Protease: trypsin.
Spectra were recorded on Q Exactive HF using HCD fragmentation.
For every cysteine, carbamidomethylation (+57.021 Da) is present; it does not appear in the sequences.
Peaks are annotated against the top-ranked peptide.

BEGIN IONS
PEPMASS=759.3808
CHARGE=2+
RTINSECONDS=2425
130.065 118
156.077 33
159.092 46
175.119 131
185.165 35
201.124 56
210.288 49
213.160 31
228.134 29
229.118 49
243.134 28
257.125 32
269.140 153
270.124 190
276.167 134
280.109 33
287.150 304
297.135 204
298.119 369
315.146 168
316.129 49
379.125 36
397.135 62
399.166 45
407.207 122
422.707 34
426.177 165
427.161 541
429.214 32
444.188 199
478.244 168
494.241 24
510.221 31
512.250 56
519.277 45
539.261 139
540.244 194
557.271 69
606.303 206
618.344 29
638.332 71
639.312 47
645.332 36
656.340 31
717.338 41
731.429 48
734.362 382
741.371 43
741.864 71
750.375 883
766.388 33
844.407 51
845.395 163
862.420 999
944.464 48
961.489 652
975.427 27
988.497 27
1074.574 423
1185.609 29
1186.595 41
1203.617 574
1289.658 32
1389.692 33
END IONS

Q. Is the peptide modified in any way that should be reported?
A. No, there is none to report.

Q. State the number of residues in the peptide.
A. 12 residues long.

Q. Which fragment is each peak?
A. 159.092 [immonium W] | 175.119 [y1] | 185.165 [internal LV-CO] | 213.160 [internal LV] | 228.134 [internal VQ] | 243.134 [internal EL] | 257.125 [internal QQ] | 276.167 [y2] | 287.150 [a2] | 297.135 [b2-H2O] | 298.119 [b2-NH3] | 315.146 [b2] | 316.129 [internal WE] | 407.207 [y3] | 422.707 [y7-H2O++] | 426.177 [b3-H2O] | 427.161 [b3-NH3] | 429.214 [internal WEL] | 444.188 [b3] | 478.244 [y4] | 539.261 [b4-H2O] | 540.244 [b4-NH3] | 557.271 [b4] | 606.303 [y5] | 638.332 [b5-H2O] | 639.312 [b5-NH3] | 656.340 [b5] | 717.338 [y6-NH3] | 734.362 [y6] | 750.375 [precursor-H2O++] | 766.388 [b6-H2O] | 844.407 [y7-H2O] | 845.395 [y7-NH3] | 862.420 [y7] | 944.464 [y8-NH3] | 961.489 [y8] | 1074.574 [y9] | 1185.609 [y10-H2O] | 1186.595 [y10-NH3] | 1203.617 [y10] | 1389.692 [y11]

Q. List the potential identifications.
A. QWELVQQQAMTR
Assignment confidence: very high, 99%